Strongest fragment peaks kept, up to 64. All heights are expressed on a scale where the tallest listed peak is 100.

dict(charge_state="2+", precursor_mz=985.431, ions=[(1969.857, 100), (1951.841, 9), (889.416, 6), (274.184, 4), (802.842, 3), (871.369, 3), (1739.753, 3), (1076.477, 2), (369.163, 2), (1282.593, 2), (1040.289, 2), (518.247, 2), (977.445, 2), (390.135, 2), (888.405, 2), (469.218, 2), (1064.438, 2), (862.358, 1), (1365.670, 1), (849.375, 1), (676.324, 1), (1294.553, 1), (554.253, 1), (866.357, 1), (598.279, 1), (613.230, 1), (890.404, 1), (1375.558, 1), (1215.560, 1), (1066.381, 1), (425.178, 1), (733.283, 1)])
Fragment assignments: 274.184 is y2 | 469.218 is b4 | 518.247 is y4 | 598.279 is y11-H2O++ | 676.324 is y6 | 871.369 is y8-NH3 | 888.405 is y8 | 1064.438 is b9-H2O | 1076.477 is y10 | 1294.553 is b11 | 1739.753 is y15
Hits:
1. VMHTQC[+57.0215]HSTPDSAEDVR [0.90]
Chemical formula: C78H124N26O30S2
Monoisotopic mass: 1968.8418 Da
Matched intensity: 13%
From protein: Alpha-2-HS-glycoprotein (Ahsg, P29699)
Location: 127-143
Organism: Mus musculus
Measured neutral mass: 1968.847 Da

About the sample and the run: Organism(s): Mus musculus. Experimental condition: material: sperm from caudal epididymis; time: 8 weeks old; multiplexed genotypes: Tmem232 knockout and wild type. Cleaved with trypsin. Instrument used: timsTOF Pro. Charge deconvolution was applied to those fragments whose charge was readable.